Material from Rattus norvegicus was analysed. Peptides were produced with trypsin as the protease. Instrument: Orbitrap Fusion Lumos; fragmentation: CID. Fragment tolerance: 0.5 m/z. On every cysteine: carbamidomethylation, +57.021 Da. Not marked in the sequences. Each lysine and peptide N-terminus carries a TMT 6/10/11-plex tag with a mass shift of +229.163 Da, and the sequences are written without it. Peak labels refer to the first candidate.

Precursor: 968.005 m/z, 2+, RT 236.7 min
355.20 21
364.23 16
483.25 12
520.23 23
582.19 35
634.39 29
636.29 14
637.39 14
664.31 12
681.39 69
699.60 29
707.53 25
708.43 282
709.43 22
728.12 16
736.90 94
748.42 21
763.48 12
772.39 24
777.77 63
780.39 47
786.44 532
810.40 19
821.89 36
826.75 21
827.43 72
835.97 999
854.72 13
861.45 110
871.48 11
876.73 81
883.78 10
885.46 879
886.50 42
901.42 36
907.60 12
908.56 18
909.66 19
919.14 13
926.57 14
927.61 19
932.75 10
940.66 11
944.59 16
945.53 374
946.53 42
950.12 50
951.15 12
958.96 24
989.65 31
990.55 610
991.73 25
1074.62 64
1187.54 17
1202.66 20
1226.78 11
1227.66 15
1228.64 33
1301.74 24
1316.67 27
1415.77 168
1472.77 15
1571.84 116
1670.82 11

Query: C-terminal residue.
F, phenylalanine.

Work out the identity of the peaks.
y3: 364.23
y5: 520.23
b4: 634.39
b5: 748.42
b6: 861.45
y9: 945.53
y9 M+1: 946.53
prec-H2O^2+: 958.96
b7: 990.55
b7 M+1: 991.73
y10: 1074.62
b9: 1202.66
y12: 1301.74
b10: 1316.67
b11: 1415.77
b12: 1472.77
b13: 1571.84

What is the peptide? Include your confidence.
GM[+15.9949]SLNLEPDNVGVVVF
Confidence in the match: 0.99

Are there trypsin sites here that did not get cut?
No.

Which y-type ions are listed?
y3, y5, y9, y10 and y12.

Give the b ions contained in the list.
b4, b5, b6, b7, b9, b10, b11, b12 and b13.

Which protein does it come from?
ATP synthase F(1) complex subunit alpha, mitochondrial (Atp5f1a, P15999), residues 104 to 119; the same sequence is also encoded elsewhere (other genes: 1).